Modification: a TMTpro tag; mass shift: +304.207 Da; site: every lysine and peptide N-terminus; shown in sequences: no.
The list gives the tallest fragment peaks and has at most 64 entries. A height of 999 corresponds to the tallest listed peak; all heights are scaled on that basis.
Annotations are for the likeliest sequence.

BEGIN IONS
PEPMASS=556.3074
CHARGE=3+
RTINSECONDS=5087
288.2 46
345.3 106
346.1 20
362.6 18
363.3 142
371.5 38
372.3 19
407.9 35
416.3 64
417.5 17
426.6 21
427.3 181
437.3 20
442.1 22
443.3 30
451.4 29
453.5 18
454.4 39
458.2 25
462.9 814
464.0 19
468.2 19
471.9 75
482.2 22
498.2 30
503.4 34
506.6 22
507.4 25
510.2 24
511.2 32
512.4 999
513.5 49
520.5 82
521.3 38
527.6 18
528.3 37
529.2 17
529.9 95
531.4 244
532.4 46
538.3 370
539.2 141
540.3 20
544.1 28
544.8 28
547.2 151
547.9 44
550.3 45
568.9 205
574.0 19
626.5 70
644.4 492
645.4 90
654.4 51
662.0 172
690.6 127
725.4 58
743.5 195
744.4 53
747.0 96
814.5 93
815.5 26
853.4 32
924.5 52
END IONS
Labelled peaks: y2 +LR 288.2; y3 +G 345.3; y4 +A 416.3; y5 +D 531.4; y6 +I 644.4; y7 +V 743.5; y8 +A 814.5; y8++ 407.9; y9++ +Q 471.9; b3 +SDF 654.4; b4 +A 725.4; b5 +Q 853.4; b5++ 427.3; b6 +A 924.5; b6++ 462.9; b7++ +V 512.4; b8++ +I 568.9; b10++ +DA 662.0; b11++ +G 690.6; b12++ +L 747.0; y7-H2O++ or b4++ 363.3; y4 iso1 417.5; y5 iso1 532.4; y6 iso1 645.4; y7 iso1 744.4; y8 iso1 815.5
Leading candidate: SDFAQAVIDAGLR
Est. probability: 99%
Next best: none in contention
Matched intensity: 72%; Bonds covered: 10 of 12; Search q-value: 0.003; Source protein: Pyruvate carboxylase (Pcb, Q0E9E2)

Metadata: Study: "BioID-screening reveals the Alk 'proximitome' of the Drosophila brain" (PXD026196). Species of origin: Drosophila melanogaster. Sample conditions: material: larval brain; extract: streptavidin pull-down of biotinylated proteins. Protease used: trypsin. Fragmentation was carried out by CID, with Orbitrap Fusion Lumos as the instrument. Fragment tolerance: 0.5 m/z.